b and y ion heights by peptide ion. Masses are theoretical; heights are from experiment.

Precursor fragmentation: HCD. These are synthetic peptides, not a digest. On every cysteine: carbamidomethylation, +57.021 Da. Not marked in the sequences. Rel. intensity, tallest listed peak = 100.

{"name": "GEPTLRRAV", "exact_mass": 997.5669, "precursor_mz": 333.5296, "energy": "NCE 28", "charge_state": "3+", "mz": [118.086, 187.071, 189.123, 251.166, 307.708, 345.224, 358.232, 406.759, 471.280, 501.326, 614.410, 715.457], "rel": [1, 9, 1, 1, 2, 1, 13, 100, 1, 1, 1, 1], "ion": ["y1+", "b2+", "y2+", "y4++", "y5++", "y3+", "y6++", "y7++", "y8++", "y4+", "y5+", "y6+"]}

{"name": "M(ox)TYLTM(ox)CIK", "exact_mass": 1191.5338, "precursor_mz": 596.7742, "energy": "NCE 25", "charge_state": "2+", "mz": [147.113, 249.090, 260.197, 334.659, 391.201, 412.154, 420.228, 472.733, 523.256, 525.238, 567.263, 626.285, 668.311, 773.321, 781.395, 933.352, 944.458, 1045.506], "rel": [18, 82, 4, 2, 3, 34, 11, 10, 1, 11, 21, 3, 89, 1, 85, 1, 100, 20], "ion": ["y1+", "b2+", "y2+", "y5++", "y6++", "b3+", "y3+", "y7++", "y8++", "b4+", "y4+", "b5+", "y5+", "b6+", "y6+", "b7+", "y7+", "y8+"]}

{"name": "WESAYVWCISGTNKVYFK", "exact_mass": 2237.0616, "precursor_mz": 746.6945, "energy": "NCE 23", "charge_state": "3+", "mz": [147.113, 294.181, 316.129, 403.161, 457.245, 474.198, 478.764, 522.280, 578.822, 637.262, 658.837, 736.330, 751.877, 801.411, 882.943, 918.461, 956.520, 961.977, 1026.498, 1043.552, 1046.485, 1156.636, 1316.667, 1502.746], "rel": [3, 3, 32, 3, 3, 2, 1, 3, 1, 1, 5, 2, 11, 12, 17, 14, 2, 100, 19, 7, 3, 2, 2, 2], "ion": ["y1+", "y2+", "b2+", "b3+", "y3+", "b4+", "y8++", "y9++", "y10++", "b5+", "y11++", "b6+", "y12++", "y13++", "y14++", "y15++", "y8+", "y16++", "y17++", "y9+", "b17++", "y10+", "y11+", "y12+"]}

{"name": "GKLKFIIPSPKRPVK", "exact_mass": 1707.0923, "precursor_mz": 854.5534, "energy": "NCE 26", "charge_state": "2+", "mz": [299.208, 427.303, 574.371, 687.455, 705.453, 761.995, 781.501, 800.539, 908.568, 1021.652, 1134.736, 1281.804], "rel": [5, 14, 10, 19, 19, 14, 7, 50, 100, 30, 25, 29], "ion": ["b3+", "b4+", "b5+", "b6+", "y12++", "y13++", "b14++", "b7+", "y8+", "y9+", "y10+", "y11+"]}

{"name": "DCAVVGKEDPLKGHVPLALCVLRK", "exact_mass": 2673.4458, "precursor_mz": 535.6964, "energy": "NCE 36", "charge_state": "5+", "mz": [147.113, 208.653, 258.187, 276.065, 303.214, 338.202, 347.102, 357.223, 390.246, 394.744, 416.298, 430.203, 430.263, 435.932, 446.170, 454.939, 486.805, 497.638, 502.917, 515.366, 535.331, 535.332, 545.239, 567.683, 584.865, 606.026, 649.040, 653.395, 675.397, 681.906, 691.738, 710.745, 743.768, 753.872, 788.481, 803.406, 851.021, 859.518, 908.535, 943.993, 972.602, 1069.655, 1168.724], "rel": [11, 2, 4, 46, 6, 17, 35, 28, 1, 18, 23, 14, 16, 2, 12, 3, 10, 6, 2, 29, 100, 100, 2, 26, 6, 3, 5, 2, 51, 8, 2, 14, 9, 7, 19, 5, 4, 23, 1, 2, 5, 16, 1], "ion": ["y1+", "y3++", "y4++", "b2+", "y2+", "y5++", "b3+", "y9+++", "y10+++", "y6++", "y3+", "b8++", "y7++", "y11+++", "b4+", "y12+++", "y8++", "y13+++", "b14+++", "y4+", "y9++", "y14+++", "b5+", "y15+++", "y10++", "y16+++", "y17+++", "y11++", "y5+", "y12++", "y18+++", "y19+++", "y20+++", "b14++", "y6+", "b15++", "y15++", "y7+", "y16++", "b18++", "y8+", "y9+", "y10+"]}

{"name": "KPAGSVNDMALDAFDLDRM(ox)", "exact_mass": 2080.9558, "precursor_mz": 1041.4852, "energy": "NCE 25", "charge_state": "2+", "mz": [166.053, 226.155, 297.192, 322.154, 441.246, 540.314, 550.265, 654.357, 665.292, 769.384, 812.361, 883.398, 928.911, 958.962, 971.461, 977.438, 998.425, 1084.546, 1111.509, 1182.546, 1199.573, 1313.586], "rel": [20, 40, 13, 34, 9, 25, 46, 11, 11, 51, 16, 65, 35, 35, 12, 100, 19, 10, 21, 20, 44, 25], "ion": ["y1+", "b2+", "b3+", "y2+", "b5+", "b6+", "y4+", "b7+", "y5+", "b8+", "y6+", "y7+", "y17++", "b18++", "b10+", "y18++", "y8+", "b11+", "y9+", "y10+", "b12+", "y11+"]}

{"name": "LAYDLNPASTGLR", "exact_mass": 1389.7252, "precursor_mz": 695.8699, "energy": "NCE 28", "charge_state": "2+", "mz": [175.119, 185.128, 348.192, 463.219, 533.304, 576.303, 603.809, 639.328, 690.346, 701.394, 787.398, 815.437, 928.521, 1043.548, 1206.611], "rel": [17, 22, 9, 18, 7, 12, 16, 6, 34, 100, 7, 44, 17, 17, 12], "ion": ["y1+", "b2+", "b3+", "b4+", "y5+", "b5+", "y11++", "y12++", "b6+", "y7+", "b7+", "y8+", "y9+", "y10+", "y11+"]}